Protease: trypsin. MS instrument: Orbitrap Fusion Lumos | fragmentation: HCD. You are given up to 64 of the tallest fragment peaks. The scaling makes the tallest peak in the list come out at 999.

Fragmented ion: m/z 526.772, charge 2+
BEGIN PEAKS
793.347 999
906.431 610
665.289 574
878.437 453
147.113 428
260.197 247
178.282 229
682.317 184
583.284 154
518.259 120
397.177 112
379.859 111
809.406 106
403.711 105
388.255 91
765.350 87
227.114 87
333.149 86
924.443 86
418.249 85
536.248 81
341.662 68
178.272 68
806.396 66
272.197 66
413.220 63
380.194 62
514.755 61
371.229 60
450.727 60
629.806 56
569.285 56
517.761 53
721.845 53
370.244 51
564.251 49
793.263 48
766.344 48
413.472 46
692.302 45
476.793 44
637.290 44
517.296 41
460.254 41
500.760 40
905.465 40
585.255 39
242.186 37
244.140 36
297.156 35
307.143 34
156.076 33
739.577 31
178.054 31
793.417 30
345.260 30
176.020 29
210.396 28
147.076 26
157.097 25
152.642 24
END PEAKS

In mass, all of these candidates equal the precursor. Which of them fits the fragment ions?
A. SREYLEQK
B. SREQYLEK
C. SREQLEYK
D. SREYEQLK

D fits best.

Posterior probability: 99%
Annotation: 147.113 (y1), 260.197 (y2), 388.255 (y3), 517.296 (y4), 809.406 (y6), 244.140 (b2), 536.248 (b4), 665.289 (b5), 333.149 (b5 2+), 793.347 (b6), 397.177 (b6 2+), 906.431 (b7), 242.186 (y2-H2O), 370.244 (y3-H2O), 371.229 (y3-NH3), 227.114 (b2-NH3), 637.290 (a5), 765.350 (a6), 878.437 (a7), 518.259 (p-NH3 2+)